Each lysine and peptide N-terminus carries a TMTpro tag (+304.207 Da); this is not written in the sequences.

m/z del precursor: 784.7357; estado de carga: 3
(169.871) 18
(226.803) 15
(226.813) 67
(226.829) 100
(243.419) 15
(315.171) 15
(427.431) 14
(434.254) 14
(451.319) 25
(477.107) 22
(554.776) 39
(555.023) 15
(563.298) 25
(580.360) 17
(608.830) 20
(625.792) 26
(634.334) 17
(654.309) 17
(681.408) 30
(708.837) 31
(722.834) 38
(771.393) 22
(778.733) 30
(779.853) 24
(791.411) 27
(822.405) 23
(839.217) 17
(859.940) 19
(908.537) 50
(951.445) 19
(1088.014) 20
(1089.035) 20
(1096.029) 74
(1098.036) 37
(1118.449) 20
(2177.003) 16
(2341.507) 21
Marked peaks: 451.32 (y1), 580.36 (y2), 681.41 (y3), 908.54 (y6), 608.83 (y10 2+), 791.41 (y15 2+), 859.94 (y16 2+), 434.25 (b1), 563.30 (b2), 634.33 (b3), 771.39 (b4), 625.79 (b11 2+), 654.31 (b12 2+), 722.83 (b13 2+), 779.85 (b15 2+), 951.45 (b18 2+), 778.73 (precursor-H2O 3+)
Assignment: EEAHGGGGHGGGHGGLTEK, 99%
PTMs: only the fixed ones
Chemical formula: C86[13C]14H156N28[15N]4O33
Mass error: -0.5 ppm
Intensity explained: 41%
Cleavages seen: 12 of 18
Protein match: Fibronectin type-III domain-containing protein (Bd3610, Q6MHD9)
Taxon: Bdellovibrio bacteriovorus
Measured neutral mass: 2351.185 Da
Peptide ends: one end was not made by the enzyme
Order not fixed by the main ion series: G5-H9

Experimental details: The digesting enzyme was trypsin. MS/MS acquired on Orbitrap Fusion Lumos.